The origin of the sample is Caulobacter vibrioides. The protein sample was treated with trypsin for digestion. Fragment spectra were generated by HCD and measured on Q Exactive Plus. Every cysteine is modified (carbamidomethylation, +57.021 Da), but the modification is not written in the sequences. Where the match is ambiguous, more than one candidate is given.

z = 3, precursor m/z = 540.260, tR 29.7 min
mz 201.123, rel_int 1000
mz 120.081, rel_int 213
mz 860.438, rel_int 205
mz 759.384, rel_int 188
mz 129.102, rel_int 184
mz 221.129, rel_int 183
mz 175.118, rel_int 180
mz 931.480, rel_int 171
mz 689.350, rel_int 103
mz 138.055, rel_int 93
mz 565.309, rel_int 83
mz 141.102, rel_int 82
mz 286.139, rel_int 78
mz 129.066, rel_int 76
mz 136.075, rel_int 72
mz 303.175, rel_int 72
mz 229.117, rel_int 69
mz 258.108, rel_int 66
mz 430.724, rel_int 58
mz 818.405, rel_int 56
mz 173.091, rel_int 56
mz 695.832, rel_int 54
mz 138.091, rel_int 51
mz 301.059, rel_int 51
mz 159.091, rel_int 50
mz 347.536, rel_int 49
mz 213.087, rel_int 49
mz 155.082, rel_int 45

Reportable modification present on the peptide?
Modifications to report: none.

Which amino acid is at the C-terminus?
Arginine, R.

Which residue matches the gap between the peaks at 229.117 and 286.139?
For a gap of 57.022, the match is glycine (G), with residue mass 57.021.

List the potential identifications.
DLGAEAMATGHYVQR (0.99)

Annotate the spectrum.
internal GA 129.066, immonium Y 136.075, internal AT-H2O 155.082, internal AT 173.091, y1 175.118, a2 201.123, b2 229.117, internal GAE 258.108, b3 286.139, y2 303.175, y7++ 430.724, y4 565.309, y13++ 695.832, y6 759.384, y7 860.438, y8 931.480

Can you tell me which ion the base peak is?
For m/z 201.123, the assignment is a2: the first 2 residues (DL), charge 1+, minus CO.